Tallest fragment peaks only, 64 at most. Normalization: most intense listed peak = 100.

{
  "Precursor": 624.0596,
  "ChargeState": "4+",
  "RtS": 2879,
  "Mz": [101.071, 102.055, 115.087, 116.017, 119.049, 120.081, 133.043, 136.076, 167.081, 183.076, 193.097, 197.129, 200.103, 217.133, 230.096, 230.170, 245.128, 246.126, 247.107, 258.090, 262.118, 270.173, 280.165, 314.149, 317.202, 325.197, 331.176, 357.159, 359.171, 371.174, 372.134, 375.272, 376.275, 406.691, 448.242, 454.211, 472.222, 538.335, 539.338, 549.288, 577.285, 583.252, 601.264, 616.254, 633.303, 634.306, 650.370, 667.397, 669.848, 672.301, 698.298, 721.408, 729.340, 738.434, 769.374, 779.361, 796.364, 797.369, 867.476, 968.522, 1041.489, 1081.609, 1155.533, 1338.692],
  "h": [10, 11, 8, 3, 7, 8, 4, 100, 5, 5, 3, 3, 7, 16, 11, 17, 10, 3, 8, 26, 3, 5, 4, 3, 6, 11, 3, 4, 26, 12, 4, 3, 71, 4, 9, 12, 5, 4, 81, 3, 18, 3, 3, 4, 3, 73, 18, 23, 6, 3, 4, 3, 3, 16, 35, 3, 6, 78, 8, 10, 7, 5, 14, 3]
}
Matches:
  (tmt)-SMEGYPFNPC(cam)LTEAQYK(tmt) (99%)
Mods: a TMT 6/10/11-plex tag on the N-terminus, carbamidomethylation on C10 and a TMT 6/10/11-plex tag on K17
Molecular formula: C106[13C]8H171N23[15N]2O33S2
Theoretical neutral mass: 2492.2122 Da
Precursor mass error: -1.1 ppm
Intensity explained: 88%
Backbone bonds with an ion: 14 of 16
Protein: Arginine kinase (Q9NH48)
Residues: 130-146
Neutral mass: 2492.209 Da
Residues the ladder does not order: P6-F7, P9-C10
Assignments: y1 376.275; y2 539.338; y2^2 270.173; y3 667.397; y4 738.434; y5 867.476; y6 968.522; y7 1081.609; y9 1338.692; y9^2 669.848; b1 317.202; b2 448.242; b3 577.285; b4 634.306; b5 797.369; b7 1041.489; b8 1155.533; y3-NH3 650.370; y4-NH3 721.408; b5-H2O 779.361; a3 549.288; a5 769.374; internal-AQ 200.103; internal-PF-CO 217.133; internal-PC(cam)-CO 230.096; internal-PF 245.128; internal-PC(cam) 258.090; internal-FN 262.118; internal-PFN 359.171; internal-PC(cam)L 371.174; internal-NPC(cam) 372.134; internal-PC(cam)LT 472.222; internal-PC(cam)LTE 601.264; internal-PFNPC(cam) 616.254; internal-PC(cam)LTEA 672.301; internal-PFNPC(cam)L 729.340; immonium Q 101.071; immonium E 102.055; immonium F 120.081; immonium C(cam) 133.043; immonium Y 136.076; tag ion 230.170

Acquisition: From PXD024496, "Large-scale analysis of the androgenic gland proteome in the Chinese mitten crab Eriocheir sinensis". The sample under study is from Eriocheir sinensis. Sample conditions: material: androgenic gland. Digested with trypsin. Acquired on Q Exactive HF with HCD.